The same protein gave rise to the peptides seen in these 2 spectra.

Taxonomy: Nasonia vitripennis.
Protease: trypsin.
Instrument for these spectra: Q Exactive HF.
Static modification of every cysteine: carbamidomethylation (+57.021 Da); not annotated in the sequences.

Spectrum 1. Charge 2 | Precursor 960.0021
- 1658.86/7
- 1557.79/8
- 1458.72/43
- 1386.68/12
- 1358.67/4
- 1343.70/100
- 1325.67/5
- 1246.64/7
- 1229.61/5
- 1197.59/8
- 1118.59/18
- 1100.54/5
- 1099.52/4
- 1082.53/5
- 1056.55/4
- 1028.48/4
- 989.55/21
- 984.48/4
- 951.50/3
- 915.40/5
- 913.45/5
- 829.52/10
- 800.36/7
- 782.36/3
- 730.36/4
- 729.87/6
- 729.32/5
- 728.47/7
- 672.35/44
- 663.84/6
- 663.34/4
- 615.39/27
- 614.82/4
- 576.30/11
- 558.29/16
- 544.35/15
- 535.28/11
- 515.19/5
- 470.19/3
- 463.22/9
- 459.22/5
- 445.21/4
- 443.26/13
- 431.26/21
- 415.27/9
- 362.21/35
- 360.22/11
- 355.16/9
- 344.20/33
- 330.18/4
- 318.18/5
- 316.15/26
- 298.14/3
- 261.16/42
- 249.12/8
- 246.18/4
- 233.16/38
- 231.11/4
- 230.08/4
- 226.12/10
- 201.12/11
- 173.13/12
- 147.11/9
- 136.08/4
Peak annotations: 147.11: y1 +K | 246.18: y2 +V | 360.22: y3 +N | 431.26: y4 +A | 544.35: y5 +L | 615.39: y6 +A | 728.47: y7 +I | 829.52: y8 +T | 989.55: y9 +C | 1118.59: y10 +E | 1246.64: y11 +Q | 1343.70: y12 +P | 672.35: y12^2+ | 1458.72: y13 +D | 729.87: y13^2+ | 1557.79: y14 +V | 261.16: b2 +LF | 362.21: b3 +T | 576.30: b5 +VD | 1229.61: y11-17 | 614.82: y11-18^2+ | 663.34: y12-18^2+ | 663.84: y12-17^2+ | 344.20: b3-18 | 443.26: b4-18 | 558.29: b5-18 | 233.16: a2 | 173.13: int TV-28 | 201.12: int TV | 226.12: int PQ | 231.11: int FT-18 | 249.12: int FT | 298.14: int TVD-18 | 316.15: int TVD | 355.16: int PQE | 463.22: int FTVD | 470.19: int DPQE | 515.19: int PQEC | 729.32: int PQECTI
Rank 1: LFTVDPQECTIALANVK
Conf.: very strong

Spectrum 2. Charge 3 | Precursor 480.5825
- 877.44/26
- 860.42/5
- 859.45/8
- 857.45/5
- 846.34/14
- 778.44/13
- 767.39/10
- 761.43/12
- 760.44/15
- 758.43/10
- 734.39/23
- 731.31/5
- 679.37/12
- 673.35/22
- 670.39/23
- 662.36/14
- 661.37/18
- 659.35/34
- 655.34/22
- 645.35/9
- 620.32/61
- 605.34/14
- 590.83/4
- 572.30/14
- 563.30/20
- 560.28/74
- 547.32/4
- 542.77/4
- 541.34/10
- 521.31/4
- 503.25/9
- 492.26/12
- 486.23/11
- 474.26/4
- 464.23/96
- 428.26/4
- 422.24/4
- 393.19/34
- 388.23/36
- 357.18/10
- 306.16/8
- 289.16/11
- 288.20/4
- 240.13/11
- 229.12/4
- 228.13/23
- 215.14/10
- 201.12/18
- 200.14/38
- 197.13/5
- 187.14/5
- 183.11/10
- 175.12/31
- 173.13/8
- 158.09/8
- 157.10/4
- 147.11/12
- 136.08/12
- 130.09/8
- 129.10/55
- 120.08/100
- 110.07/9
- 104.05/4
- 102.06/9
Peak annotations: 175.12: y1 +R | 306.16: y2 +M | 393.19: y3 +S | 464.23: y4 +A | 563.30: y5 +V | 620.32: y6 +G | 767.39: y7 +F | 572.30: b5 | 673.35: b6 +T | 877.44: b8 +FG | 158.09: y1-17 | 655.34: b6-18 | 860.42: b8-17 | 129.10: int GV-28 | 157.10: int GV | 200.14: int LN-28 | 228.13: int LN | 102.06: imm. E | 104.05: imm. M | 120.08: imm. F
Rank 1: KLNSETFGVASMR
Conf.: very strong
Apparently also in the isolation window: EKPPINVVGDVGGR (3+), giving 289.16: y3 | 388.23: y4 | 503.25: y5 | 560.28: y6 | 659.35: y7 | 679.37: b6 | 778.44: b7

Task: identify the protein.
Uncharacterized protein (100121988, A0A7M7ISY5).

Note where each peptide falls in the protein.
LFTVDPQECTIALANVK (26-42), KLNSETFGVASMR (451-463).

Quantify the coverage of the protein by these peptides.
Covered: 30 of 570 residues = 5%.